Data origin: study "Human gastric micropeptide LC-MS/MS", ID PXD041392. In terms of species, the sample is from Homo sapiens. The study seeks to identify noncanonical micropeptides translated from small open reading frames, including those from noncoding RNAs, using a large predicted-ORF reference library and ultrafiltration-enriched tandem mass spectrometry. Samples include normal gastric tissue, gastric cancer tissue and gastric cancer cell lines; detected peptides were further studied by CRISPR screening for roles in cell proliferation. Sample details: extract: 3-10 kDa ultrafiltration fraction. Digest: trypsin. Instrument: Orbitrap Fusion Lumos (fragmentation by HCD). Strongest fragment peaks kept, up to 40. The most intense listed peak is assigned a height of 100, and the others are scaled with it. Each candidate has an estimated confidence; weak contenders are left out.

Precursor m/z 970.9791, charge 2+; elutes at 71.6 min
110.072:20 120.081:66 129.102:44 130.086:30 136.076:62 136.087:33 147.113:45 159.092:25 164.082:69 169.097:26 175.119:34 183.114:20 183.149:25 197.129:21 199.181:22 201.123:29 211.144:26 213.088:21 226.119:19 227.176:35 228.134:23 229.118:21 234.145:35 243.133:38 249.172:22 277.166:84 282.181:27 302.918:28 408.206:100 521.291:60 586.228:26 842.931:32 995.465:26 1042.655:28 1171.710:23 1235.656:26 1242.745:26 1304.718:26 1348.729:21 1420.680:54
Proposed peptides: {"[Delta:H(2)C(2)]-HLMLPDFDLLEDIESK": "40%"}
Precursor neutral mass: 1939.944 Da
Fragment annotation:
- immonium H, 110.07
- immonium F, 120.08
- y1-H2O, 129.10
- y1-NH3, 130.09
- a1, 136.09
- y1, 147.11
- b1, 164.08
- int LP-CO, 183.15
- int LL-CO, 199.18
- int DL-CO, 201.12
- int LP, 211.14
- int PD, 213.09
- int LL, 227.18
- int DL, 229.12
- y2, 234.15
- int LE, 243.13
- a2, 249.17
- b2, 277.17
- b3, 408.21
- b4, 521.29
- b8, 995.47
- y12, 1420.68